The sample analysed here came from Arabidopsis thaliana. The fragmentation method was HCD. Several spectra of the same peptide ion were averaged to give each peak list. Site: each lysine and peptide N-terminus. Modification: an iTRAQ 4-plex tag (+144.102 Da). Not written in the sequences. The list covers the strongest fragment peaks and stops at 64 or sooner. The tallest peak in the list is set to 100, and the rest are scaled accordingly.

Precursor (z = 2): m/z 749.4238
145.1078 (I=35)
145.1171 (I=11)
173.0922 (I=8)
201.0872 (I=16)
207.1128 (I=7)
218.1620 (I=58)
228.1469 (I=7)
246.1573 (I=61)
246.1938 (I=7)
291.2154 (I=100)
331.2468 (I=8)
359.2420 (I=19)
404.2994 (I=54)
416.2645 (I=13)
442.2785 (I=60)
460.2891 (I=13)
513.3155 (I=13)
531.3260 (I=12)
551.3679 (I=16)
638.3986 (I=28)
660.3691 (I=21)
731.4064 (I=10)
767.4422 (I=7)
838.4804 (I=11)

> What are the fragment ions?
145.1078 → whole tag
173.0922 → int. TA
201.0872 → int. AE
218.1620 → a1
246.1573 → b1
291.2154 → y1
331.2468 → a2
359.2420 → b2
404.2994 → y2
442.2785 → b3-H2O
460.2891 → b3
513.3155 → b4-H2O
531.3260 → b4
551.3679 → y3
638.3986 → y4
660.3691 → b5
731.4064 → b6
767.4422 → y5
838.4804 → y6

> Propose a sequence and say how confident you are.
TLTAEAESFLK
Posterior probability: 0.99

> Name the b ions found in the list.
b1, b2, b3, b4, b5 and b6.